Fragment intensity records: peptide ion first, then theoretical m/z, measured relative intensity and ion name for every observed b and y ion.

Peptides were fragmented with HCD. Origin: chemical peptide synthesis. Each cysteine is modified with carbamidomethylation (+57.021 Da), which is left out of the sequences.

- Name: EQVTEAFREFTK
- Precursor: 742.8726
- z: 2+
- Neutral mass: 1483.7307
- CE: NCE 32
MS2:
1) 147.113: 17 y1
2) 248.160: 22 y2
3) 258.108: 81 b2
4) 357.177: 15 b3
5) 395.229: 8 y3
6) 449.743: 1 y7^2
7) 458.225: 3 b4
8) 514.264: 4 y8^2
9) 524.271: 5 y4
10) 564.788: 15 y9^2
11) 587.267: 1 b5
12) 614.322: 21 y10^2
13) 678.351: 12 y11^2
14) 680.373: 13 y5
15) 827.441: 24 y6
16) 898.478: 42 y7
17) 961.474: 5 b8
18) 1027.521: 41 y8
19) 1090.516: 7 b9
20) 1128.568: 100 y9
21) 1227.637: 61 y10
22) 1237.585: 12 b10
23) 1338.632: 11 b11
//

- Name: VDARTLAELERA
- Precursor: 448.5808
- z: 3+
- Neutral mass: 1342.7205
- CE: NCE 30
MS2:
1) 215.103: 5 b2
2) 244.645: 2 y4^2
3) 246.156: 7 y2
4) 272.148: 2 b5^2
5) 328.690: 1 b6^2
6) 375.199: 12 y3
7) 488.283: 25 y4
8) 529.801: 6 y9^2
9) 543.289: 7 b5
10) 565.320: 62 y10^2
11) 617.325: 19 y5
12) 622.833: 100 y11^2
13) 656.373: 7 b6
14) 688.362: 14 y6
15) 727.410: 7 b7
16) 801.446: 2 y7
17) 856.452: 3 b8
18) 902.494: 2 y8
//

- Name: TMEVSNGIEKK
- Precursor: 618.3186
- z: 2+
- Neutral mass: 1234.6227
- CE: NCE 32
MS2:
1) 147.113: 18 y1
2) 233.095: 69 b2
3) 275.208: 20 y2
4) 362.138: 48 b3
5) 404.250: 12 y3
6) 437.753: 2 y8^2
7) 461.206: 2 b4
8) 502.275: 16 y9^2
9) 517.334: 2 y4
10) 567.795: 17 y10^2
11) 574.356: 13 y5
12) 688.399: 16 y6
13) 775.431: 80 y7
14) 874.499: 60 y8
15) 1003.542: 100 y9
//

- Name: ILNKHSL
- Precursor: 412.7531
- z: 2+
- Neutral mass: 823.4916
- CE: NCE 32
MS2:
1) 110.071: 26 imm(H)
2) 132.102: 13 y1
3) 219.134: 22 y2
4) 227.175: 24 b2
5) 347.206: 11 b6^2
6) 356.193: 100 y3
7) 484.288: 13 y4
8) 598.331: 72 y5
9) 693.404: 16 b6
10) 711.415: 63 y6
//